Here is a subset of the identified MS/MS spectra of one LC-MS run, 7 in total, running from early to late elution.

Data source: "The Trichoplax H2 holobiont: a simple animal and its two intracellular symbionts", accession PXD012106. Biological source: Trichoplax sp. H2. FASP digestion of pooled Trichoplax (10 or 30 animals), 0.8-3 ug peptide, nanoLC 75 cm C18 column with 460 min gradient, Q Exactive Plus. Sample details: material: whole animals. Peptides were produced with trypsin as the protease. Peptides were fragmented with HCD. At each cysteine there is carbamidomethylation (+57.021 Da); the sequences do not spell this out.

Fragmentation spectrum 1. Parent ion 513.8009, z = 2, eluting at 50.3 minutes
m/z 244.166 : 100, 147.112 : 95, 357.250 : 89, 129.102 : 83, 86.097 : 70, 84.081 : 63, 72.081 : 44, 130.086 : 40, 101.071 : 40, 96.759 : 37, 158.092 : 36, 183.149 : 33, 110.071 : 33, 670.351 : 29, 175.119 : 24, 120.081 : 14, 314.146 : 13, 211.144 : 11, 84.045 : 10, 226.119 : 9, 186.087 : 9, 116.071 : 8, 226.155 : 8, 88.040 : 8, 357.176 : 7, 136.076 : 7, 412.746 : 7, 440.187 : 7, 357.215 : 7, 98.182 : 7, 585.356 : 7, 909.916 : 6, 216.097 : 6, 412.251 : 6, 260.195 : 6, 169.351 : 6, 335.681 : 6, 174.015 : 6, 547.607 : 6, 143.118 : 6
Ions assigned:
147.11 → y1
357.25 → y3
129.10 → y1-H2O
86.10 → imm(L/I)
84.08 → imm(K-NH3)
130.09 → y1-NH3
101.07 → imm(Q)
158.09 → a2
183.15 → internal PI-CO
670.35 → b6
314.15 → b3
211.14 → internal PI
84.05 → imm(Q-NH3)
186.09 → b2
88.04 → imm(D)
412.75 → y7-NH3(2+)
357.22 → internal KID
585.36 → y5
412.25 → y7-H2O(2+)
260.20 → y2
335.68 → b6(2+)
Best candidate: NAQKIDPIK - almost certain
Precursor mass error: +0.3 ppm
Backbone bonds with an ion: 6 of 8
Residues whose order the peaks leave open: N1-A2, I5-D6

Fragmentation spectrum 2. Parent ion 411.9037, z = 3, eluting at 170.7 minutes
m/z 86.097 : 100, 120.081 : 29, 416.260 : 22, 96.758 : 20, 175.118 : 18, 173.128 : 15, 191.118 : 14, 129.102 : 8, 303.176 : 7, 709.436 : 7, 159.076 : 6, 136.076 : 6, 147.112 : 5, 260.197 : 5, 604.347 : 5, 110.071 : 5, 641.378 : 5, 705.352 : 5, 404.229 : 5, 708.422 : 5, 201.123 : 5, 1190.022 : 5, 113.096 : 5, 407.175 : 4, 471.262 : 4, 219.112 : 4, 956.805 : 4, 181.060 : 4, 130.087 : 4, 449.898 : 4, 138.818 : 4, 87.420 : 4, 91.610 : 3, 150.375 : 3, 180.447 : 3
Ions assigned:
86.10 → imm(L/I)
120.08 → imm(F)
416.26 → y3
175.12 → y1
191.12 → internal FA-CO
303.18 → y2
705.35 → b7
404.23 → b4
219.11 → internal FA
Best candidate: KGFAVSDILQR - almost certain
Precursor mass error: +1.3 ppm
Backbone bonds with an ion: 5 of 10
Residues whose order the peaks leave open: K1-A4, V5-D7

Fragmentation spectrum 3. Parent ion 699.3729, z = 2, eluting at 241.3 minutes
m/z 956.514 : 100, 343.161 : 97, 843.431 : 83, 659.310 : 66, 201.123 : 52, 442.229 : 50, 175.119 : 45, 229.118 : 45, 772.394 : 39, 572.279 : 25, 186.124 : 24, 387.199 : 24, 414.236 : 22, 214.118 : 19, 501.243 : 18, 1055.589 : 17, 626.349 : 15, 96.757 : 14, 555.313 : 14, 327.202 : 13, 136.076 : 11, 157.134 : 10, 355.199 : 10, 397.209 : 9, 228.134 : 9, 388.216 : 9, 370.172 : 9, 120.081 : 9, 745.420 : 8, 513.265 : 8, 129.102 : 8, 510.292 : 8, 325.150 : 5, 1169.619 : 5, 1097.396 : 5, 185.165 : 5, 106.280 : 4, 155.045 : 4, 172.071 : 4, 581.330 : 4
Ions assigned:
956.51 → y9
343.16 → b3
843.43 → y8
659.31 → y6
201.12 → a2
442.23 → b4
175.12 → y1
229.12 → b2
772.39 → y7
572.28 → y5
186.12 → internal NV-CO
387.20 → y3
414.24 → a4
214.12 → internal NV
501.24 → y4
1055.59 → y10
626.35 → b6
555.31 → b5
327.20 → internal LNV
228.13 → internal LN
370.17 → y3-NH3
325.15 → b3-H2O
1169.62 → y11
Best candidate: DLNVLAISANPDR - almost certain
Precursor mass error: +0.1 ppm
Backbone bonds with an ion: 10 of 12
Residues whose order the peaks leave open: D1-L2, P11-D12

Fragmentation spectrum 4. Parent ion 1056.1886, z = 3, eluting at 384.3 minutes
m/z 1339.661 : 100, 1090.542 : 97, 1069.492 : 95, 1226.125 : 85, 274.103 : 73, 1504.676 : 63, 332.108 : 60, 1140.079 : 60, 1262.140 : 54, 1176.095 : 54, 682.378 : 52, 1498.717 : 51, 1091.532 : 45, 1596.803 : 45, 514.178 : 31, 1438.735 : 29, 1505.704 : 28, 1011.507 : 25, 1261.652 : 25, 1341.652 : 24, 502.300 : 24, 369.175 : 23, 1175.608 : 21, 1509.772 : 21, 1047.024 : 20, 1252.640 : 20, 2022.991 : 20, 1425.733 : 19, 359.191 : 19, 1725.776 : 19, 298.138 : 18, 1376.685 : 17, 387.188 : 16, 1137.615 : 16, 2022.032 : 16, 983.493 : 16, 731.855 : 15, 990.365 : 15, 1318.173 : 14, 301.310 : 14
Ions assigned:
1090.54 → y19(2+)
1069.49 → y8
1226.13 → y22(2+)
332.11 → internal SED
1140.08 → y20(2+)
1498.72 → y12
514.18 → b5-H2O
1011.51 → y17(2+)
1261.65 → y23(2+)
369.18 → internal APEA
1175.61 → y21(2+)
1047.02 → y18(2+)
1252.64 → y23-H2O(2+)
359.19 → internal TAVS
298.14 → internal APE
2022.03 → y17
1318.17 → y24(2+)
Best candidate: EASEDLATAVSAPEAIIEATKPQYEEFTR - highly likely
Precursor mass error: +2.7 ppm
Backbone bonds with an ion: 10 of 28
Residues whose order the peaks leave open: E1-D5, P13-I17, E18-K21, P22-R29

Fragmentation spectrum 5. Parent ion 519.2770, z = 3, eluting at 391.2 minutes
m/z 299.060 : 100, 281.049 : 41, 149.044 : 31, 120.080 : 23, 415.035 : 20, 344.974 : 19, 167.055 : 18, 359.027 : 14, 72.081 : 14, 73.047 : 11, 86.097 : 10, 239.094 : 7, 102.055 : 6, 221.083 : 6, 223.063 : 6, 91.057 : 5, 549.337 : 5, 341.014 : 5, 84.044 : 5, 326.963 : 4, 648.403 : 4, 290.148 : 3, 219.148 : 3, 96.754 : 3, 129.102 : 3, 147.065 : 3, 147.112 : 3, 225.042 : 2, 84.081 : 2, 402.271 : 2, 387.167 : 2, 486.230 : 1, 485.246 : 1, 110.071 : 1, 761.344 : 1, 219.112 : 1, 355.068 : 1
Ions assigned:
120.08 → imm(F)
72.08 → imm(V)
86.10 → imm(L/I)
102.06 → imm(E)
549.34 → y5
84.04 → imm(E-H2O)
648.40 → y6
129.10 → y1-H2O
147.11 → y1
84.08 → imm(K-NH3)
402.27 → y4
387.17 → b3-NH3
486.23 → b4-NH3
485.25 → b4-H2O
761.34 → b6
Best candidate: QQFVEEFVFAAIK - highly likely
Precursor mass error: +0.6 ppm
Backbone bonds with an ion: 5 of 12
Residues whose order the peaks leave open: Q1-E6, A10-I12

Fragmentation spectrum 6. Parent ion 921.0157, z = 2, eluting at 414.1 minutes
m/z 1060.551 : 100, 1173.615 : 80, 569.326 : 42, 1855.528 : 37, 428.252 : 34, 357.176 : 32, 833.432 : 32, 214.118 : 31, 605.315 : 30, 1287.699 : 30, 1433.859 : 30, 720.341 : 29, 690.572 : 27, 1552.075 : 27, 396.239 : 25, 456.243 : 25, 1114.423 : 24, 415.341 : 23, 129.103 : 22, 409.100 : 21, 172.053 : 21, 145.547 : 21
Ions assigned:
1060.55 → y9
428.25 → a5
357.18 → internal GGLE
833.43 → y7
214.12 → b3
605.32 → y5
720.34 → y6
456.24 → b5
129.10 → a2
Best candidate: VGGLEVLINLLDTDEIK - highly likely
Precursor mass error: -1.4 ppm
Backbone bonds with an ion: 6 of 16
Residues whose order the peaks leave open: V1-G3, L4-E5, V6-I8, N9-L10, T13-K17

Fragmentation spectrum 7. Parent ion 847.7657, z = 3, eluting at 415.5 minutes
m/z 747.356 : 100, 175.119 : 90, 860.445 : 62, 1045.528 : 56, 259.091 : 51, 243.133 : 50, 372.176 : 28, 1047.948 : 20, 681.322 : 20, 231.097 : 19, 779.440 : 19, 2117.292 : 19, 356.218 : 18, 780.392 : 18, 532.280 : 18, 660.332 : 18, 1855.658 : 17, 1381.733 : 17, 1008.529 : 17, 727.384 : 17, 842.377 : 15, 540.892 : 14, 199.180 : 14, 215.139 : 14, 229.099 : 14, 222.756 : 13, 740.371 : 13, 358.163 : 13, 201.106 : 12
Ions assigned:
747.36 → y6
175.12 → y1
860.45 → y7
1045.53 → y9
259.09 → b2
243.13 → internal EL
372.18 → b3
231.10 → a2
356.22 → internal ELI
532.28 → y4
660.33 → y5
727.38 → b6
215.14 → internal EL-CO
229.10 → internal PM
358.16 → internal VEE
201.11 → internal PM-CO
Best candidate: EELIELLPMVEEANAISQELDR - highly likely
Precursor mass error: +2.9 ppm
Backbone bonds with an ion: 9 of 21
Residues whose order the peaks leave open: I4-L6, L7-A13, N14-A15, E19-D21